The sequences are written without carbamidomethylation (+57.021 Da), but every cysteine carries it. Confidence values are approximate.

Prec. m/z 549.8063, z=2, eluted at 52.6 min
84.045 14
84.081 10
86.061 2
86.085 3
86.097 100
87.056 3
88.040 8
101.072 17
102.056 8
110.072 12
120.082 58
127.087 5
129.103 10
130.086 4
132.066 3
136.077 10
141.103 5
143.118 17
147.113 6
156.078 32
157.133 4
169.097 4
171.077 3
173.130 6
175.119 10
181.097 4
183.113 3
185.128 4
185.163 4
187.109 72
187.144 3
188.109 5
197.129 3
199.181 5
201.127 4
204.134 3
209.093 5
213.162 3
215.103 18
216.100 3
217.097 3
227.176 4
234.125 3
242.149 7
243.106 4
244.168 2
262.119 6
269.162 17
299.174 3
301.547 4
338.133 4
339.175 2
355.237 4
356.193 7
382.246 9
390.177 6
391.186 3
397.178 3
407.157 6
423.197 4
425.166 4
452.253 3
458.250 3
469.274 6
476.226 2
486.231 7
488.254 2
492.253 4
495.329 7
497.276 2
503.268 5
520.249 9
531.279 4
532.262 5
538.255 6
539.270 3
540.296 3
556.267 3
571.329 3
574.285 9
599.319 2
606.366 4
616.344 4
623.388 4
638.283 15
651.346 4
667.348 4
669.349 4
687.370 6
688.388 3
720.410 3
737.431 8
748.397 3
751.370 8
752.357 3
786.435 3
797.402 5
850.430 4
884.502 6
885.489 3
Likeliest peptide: DVFNQLLIH (0.99)
PTMs: none
Elemental formula: C51H79N13O14
Calculated monoisotopic mass: 1097.5869 Da
Precursor mass error: +10.1 ppm
Protein: Tetratricopeptide repeat protein 38 (TTC38, Q5R3I4)
Residues: 416-424
Species: Homo sapiens
Termini: one end was not made by the enzyme
Order taken from the database: D1-V2
Annotation:
ion	m/z
Q-NH3 immonium	84.05
L/I immonium	86.10
N immonium	87.06
a1	88.04
Q immonium	101.07
H immonium	110.07
F immonium	120.08
y1	156.08
a2	187.11
int LL-CO	199.18
b2	215.10
int LL	227.18
int FN-CO	234.13
int QL	242.15
int FN	262.12
y2	269.16
int QLL	355.24
int NQL	356.19
y3	382.25
int FNQ	390.18
int NQLL	469.27
y4	495.33
y5-NH3	606.37
y5	623.39
y6-NH3	720.41
y6	737.43
y7	884.50

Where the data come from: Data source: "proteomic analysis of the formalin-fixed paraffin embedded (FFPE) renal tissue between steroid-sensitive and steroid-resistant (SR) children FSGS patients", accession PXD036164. The sample comes from Homo sapiens. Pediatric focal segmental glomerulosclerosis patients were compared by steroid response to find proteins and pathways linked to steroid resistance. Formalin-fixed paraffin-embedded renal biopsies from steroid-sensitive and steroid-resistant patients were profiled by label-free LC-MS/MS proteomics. Recorded for this sample: material: kidney biopsy, formalin-fixed paraffin-embedded; clinical group: focal segmental glomerulosclerosis (children). The protein sample was treated with trypsin for digestion. MS/MS on Q Exactive HF, fragmentation by HCD.